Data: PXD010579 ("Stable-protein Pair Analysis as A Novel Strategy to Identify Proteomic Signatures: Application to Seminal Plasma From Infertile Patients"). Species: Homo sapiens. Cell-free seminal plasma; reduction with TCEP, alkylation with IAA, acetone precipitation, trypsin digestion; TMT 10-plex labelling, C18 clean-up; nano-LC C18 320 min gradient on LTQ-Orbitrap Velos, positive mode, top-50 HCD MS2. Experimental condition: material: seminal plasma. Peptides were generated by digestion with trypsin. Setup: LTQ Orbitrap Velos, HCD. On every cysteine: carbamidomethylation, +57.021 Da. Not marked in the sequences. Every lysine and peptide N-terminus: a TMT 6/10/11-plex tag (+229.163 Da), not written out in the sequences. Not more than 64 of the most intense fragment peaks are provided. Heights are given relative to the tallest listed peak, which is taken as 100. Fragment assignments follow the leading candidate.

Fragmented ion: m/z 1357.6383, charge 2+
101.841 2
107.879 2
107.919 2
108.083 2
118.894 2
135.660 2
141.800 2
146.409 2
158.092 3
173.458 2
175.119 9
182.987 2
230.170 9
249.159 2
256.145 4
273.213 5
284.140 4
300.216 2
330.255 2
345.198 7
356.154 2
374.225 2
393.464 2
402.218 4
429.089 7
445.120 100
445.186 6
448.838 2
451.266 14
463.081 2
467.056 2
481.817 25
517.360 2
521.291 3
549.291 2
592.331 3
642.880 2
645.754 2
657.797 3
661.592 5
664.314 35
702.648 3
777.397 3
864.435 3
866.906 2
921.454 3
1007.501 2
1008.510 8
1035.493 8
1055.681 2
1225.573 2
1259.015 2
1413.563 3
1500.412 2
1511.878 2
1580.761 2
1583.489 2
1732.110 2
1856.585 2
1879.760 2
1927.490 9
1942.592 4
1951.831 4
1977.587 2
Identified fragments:
m/z 175.119: y1 +R
m/z 451.266: y3 +LY
m/z 1008.510: y8
m/z 345.198: b1 +D
m/z 402.218: b2 +G
m/z 549.291: b3 +F
m/z 664.314: b4 +D
m/z 777.397: b5 +I
m/z 864.435: b6 +S
m/z 921.454: b7 +G
m/z 1035.493: b8 +N
m/z 158.092: y1-NH3
m/z 374.225: a2
m/z 521.291: a3
m/z 1007.501: a8
m/z 356.154: int(SGNP)
m/z 230.170: whole tag
Top candidate: DGFDISGNPWICDQNLSDLYR
ID confidence: 99%
Mods: only the fixed ones; Molecular formula: C116[13C]4H177N30[15N]O39S; Theoretical neutral mass: 2713.2645 Da; Matched intensity: 32%; Bonds covered: 11 of 20; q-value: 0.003; Species: Homo sapiens; Measured neutral mass: 2713.262 Da